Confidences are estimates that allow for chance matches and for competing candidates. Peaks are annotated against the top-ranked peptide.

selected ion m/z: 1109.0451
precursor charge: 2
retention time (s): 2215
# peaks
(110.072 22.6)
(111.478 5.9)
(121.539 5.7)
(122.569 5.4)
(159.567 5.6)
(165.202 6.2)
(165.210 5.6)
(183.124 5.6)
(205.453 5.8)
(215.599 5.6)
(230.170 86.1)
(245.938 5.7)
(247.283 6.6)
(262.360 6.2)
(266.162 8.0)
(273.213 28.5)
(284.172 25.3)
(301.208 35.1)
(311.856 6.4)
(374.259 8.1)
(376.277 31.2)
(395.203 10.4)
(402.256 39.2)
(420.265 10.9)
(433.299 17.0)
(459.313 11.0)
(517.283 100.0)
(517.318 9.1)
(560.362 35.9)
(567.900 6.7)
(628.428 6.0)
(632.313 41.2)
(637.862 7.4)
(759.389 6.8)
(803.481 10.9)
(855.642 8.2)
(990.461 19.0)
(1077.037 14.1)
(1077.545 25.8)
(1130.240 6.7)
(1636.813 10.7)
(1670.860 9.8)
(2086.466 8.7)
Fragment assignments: [(230.170, "tag ion"), (273.213, "a1"), (301.208, "b1"), (374.259, "a2"), (376.277, "y1"), (402.256, "b2"), (459.313, "y2-CH4SO"), (517.283, "b3"), (560.362, "y3-CH4SO"), (632.313, "b4"), (803.481, "y6-CH4SO"), (990.461, "b8"), (1636.813, "y14-CH4SO")]
Likeliest peptide: [+229.1629]-ATN[+0.9840]DVGSDTC[+57.0215]VGSVTM[+15.9949]K[+229.1629]
How sure: likely

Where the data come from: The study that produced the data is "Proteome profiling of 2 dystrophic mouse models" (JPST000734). Organism(s): Mus musculus. Sample details: strain: C57BL/6 background; material: tibialis anterior muscle; health: mixed: healthy and Duchenne muscular dystrophy models; time: 80 weeks of age; multiplexed genotypes: wild type, mdx, mdx52 (3 mice each); fraction: IEF fraction 02. enzyme=trypsin. Note that the data were acquired on Q Exactive with HCD fragmentation.